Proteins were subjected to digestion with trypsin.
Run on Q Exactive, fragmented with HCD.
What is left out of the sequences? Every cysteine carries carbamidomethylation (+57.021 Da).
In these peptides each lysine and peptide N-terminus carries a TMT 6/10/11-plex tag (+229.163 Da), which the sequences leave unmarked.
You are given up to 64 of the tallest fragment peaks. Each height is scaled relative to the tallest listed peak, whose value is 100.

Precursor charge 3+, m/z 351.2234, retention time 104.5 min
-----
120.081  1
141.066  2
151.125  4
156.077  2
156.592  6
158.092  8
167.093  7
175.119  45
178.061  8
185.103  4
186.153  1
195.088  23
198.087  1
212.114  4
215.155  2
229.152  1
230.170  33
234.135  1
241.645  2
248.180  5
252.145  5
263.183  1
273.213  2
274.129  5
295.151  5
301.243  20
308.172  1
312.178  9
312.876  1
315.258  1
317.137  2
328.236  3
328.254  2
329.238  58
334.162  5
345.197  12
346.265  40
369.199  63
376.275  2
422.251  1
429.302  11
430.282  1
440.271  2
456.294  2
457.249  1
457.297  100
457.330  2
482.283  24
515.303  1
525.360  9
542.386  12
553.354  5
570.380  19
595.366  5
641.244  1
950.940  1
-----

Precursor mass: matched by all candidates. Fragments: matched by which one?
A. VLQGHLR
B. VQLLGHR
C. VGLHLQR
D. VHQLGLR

B. Matches (b and y ions) = 5 for A, 11 for B, 2 for C and 2 for D.

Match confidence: very high
Fragment ions: 156.592 is y2++; 158.092 is y1-NH3; 167.093 is int(GH-CO); 175.119 is y1; 185.103 is y3++; 195.088 is int(GH); 230.170 is tag ion; 241.645 is y4++; 295.151 is y2-NH3; 301.243 is a1; 308.172 is int(LGH); 312.178 is y2; 329.238 is b1; 369.199 is y3; 429.302 is a2; 440.271 is b2-NH3; 457.297 is b2; 482.283 is y4; 542.386 is a3; 553.354 is b3-NH3; 570.380 is b3; 595.366 is y5